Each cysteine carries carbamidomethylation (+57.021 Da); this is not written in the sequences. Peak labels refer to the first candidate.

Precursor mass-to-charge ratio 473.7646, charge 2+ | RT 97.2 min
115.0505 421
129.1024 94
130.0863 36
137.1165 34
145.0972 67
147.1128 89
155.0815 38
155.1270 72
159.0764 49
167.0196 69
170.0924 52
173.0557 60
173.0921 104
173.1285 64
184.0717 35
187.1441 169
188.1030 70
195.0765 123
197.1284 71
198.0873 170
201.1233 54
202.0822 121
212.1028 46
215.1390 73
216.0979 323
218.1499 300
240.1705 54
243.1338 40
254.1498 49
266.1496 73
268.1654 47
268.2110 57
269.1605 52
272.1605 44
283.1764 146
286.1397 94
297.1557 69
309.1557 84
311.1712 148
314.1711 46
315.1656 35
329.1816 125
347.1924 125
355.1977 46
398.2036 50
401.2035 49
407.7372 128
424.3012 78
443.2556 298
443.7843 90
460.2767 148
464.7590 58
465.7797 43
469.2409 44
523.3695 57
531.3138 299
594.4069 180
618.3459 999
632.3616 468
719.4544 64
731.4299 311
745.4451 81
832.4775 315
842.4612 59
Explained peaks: 147.1128 y1 +K, 218.1499 y2 +A, 347.1924 y3 +E, 460.2767 y4 +L, 531.3138 y5 +A, 618.3459 y6 +S, 731.4299 y7 +I, 832.4775 y8 +T, 115.0505 b1 +(carb)-A, 216.0979 b2 +T, 329.1816 b3 +I, 129.1024 y1-H2O, 130.0863 y1-NH3, 201.1233 y2-NH3, 407.7372 y8-H2O++, 198.0873 b2-H2O, 311.1712 b3-H2O, 398.2036 b4-H2O, 469.2409 b5-H2O, 188.1030 a2, 464.7590 precursor-H2O++, 159.0764 internal SA, 187.1441 internal TI-CO, 197.1284 internal TI-H2O, 215.1390 internal TI, 243.1338 internal LE, 254.1498 internal ISA-H2O, 272.1605 internal ISA, 314.1711 internal ALE, 401.2035 internal SALE
Candidate: (carb)-ATISALEAK (confidence 0.99)
Modifications: carbamylation on the N-terminus | Molecular formula: C40H71N11O15 | Monoisotopic mass: 945.5131 Da | Precursor error: +1.6 ppm | Intensity explained: 62% | Protein match: Myosin-10 (MYH10, P35580) | Species: Homo sapiens | Observed mass: 945.515 Da | Stretches of unproven order: none

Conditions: The sample was obtained from Homo sapiens. Experimental condition: material: cells; strain: 143B.TK- and its rho0 derivative (mixed); method: SILAC labelling, Q Exactive; silac mix: rho0 cells versus parental 143B.TK- cells. enzyme=trypsin. Fragmentation: HCD.